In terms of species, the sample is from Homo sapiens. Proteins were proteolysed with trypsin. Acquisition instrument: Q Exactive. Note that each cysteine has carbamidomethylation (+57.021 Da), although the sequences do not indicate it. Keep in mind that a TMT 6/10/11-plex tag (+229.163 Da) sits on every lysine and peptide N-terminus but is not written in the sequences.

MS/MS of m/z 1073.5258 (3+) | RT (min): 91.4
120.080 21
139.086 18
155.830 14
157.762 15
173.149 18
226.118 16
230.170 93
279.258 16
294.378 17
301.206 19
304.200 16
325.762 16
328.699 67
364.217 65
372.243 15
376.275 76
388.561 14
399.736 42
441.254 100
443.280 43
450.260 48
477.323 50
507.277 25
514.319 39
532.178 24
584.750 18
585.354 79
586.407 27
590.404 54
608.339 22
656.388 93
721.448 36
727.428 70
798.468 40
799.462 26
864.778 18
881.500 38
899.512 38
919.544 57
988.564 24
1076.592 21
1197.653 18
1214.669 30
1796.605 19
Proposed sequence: AAAAAAAATMALAAPSS(ph)PTPES(ph)PTMLTK picked at isotope +1 [0.50]; else AAAAAAAATMALAAPSSPT(ph)PES(ph)PTMLTK picked at isotope +1 [0.30]; else AAAAAAAATMALAAPS(ph)SPTPES(ph)PTMLTK picked at isotope +1 [0.15]
Too few site-determining ions to place the modification firmly.
Organism: Homo sapiens | Neutral mass: 3217.556 Da (M+1 peak)
Explained peaks (top candidate):
120.080 21 ?
139.086 18 ?
155.830 14 ?
157.762 15 ?
173.149 18 ?
226.118 16 ?
230.170 93 whole tag
279.258 16 ?
294.378 17 ?
301.206 19 b1
304.200 16 ?
325.762 16 ?
328.699 67 ?
364.217 65 ?
372.243 15 b2
376.275 76 y1
388.561 14 ?
399.736 42 ?
441.254 100 ?
443.280 43 b3
450.260 48 ?
477.323 50 y2
507.277 25 ?
514.319 39 b4
532.178 24 ?
584.750 18 ?
585.354 79 b5
586.407 27 ?
590.404 54 y3
608.339 22 ?
656.388 93 b6
721.448 36 y4
727.428 70 b7
798.468 40 b8
799.462 26 ?
864.778 18 ?
881.500 38 b9-H2O
899.512 38 b9
919.544 57 y6
988.564 24 y7-H3PO4
1076.592 21 ?
1197.653 18 ?
1214.669 30 b12
1796.605 19 ?